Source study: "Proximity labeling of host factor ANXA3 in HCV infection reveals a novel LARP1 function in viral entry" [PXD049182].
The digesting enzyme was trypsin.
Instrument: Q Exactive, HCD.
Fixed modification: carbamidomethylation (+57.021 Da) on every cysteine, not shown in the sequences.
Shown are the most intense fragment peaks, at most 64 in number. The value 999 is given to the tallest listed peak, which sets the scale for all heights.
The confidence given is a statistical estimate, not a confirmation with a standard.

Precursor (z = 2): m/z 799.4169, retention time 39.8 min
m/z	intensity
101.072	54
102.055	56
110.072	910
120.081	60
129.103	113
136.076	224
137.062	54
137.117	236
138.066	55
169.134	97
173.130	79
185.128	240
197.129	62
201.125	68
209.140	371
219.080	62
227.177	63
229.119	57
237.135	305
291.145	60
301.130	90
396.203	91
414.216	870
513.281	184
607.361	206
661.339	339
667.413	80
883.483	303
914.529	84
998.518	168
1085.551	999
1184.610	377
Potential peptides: {"LYHVSDSEGNLVVR(+10.01)": "99%"}
Precursor error: +3.6 ppm | Bond coverage: 7 of 13 | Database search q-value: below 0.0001 | Order not fixed by the main ion series: L1-Y2, S7-E8, G9-V13
Fragment ions:
101.072	54	?
102.055	56	immonium E
110.072	910	immonium H
120.081	60	?
129.103	113	?
136.076	224	immonium Y
137.062	54	?
137.117	236	?
138.066	55	?
169.134	97	?
173.130	79	?
185.128	240	y1
197.129	62	?
201.125	68	?
209.140	371	int(HV-CO)
219.080	62	?
227.177	63	?
229.119	57	?
237.135	305	int(HV)
291.145	60	?
301.130	90	int(YH)
396.203	91	b3-H2O
414.216	870	b3
513.281	184	b4
607.361	206	?
661.339	339	y12 2+
667.413	80	y6
883.483	303	y8
914.529	84	?
998.518	168	y9
1085.551	999	y10
1184.610	377	y11